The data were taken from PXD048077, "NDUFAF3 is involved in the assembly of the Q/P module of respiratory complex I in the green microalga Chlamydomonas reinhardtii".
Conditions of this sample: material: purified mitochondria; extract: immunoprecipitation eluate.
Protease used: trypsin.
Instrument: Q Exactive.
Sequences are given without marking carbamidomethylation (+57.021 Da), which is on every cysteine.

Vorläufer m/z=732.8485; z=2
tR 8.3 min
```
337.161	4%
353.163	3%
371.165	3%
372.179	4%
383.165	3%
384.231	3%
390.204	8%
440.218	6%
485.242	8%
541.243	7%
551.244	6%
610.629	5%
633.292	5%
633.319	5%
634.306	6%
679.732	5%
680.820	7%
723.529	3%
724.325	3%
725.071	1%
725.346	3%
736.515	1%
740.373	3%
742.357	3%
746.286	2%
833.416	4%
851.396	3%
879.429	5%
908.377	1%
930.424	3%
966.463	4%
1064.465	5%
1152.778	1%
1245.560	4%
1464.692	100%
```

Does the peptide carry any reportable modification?
No.

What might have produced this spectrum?
#1 AQLADSHQSHGTGR - 99%

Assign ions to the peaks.
b7-H2O²⁺ 353.163
int(SHGT) 383.165
b4 384.231
y4 390.204
y8²⁺ 440.218
y10²⁺ 541.243
y12²⁺ 633.292
prec-NH3²⁺ 724.325
y7-NH3 725.346
y7 742.357
b8 851.396
y8 879.429
y9 966.463
y10-NH3 1064.465
prec 1464.692

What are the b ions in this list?
b4 and b8.

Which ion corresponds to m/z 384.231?
The ion at m/z 384.231 is b4, corresponding to the first 4 residues (AQLA), charge 1+.

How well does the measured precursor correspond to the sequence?
By calculation the m/z is 732.8506, which means an error of -2.8 ppm.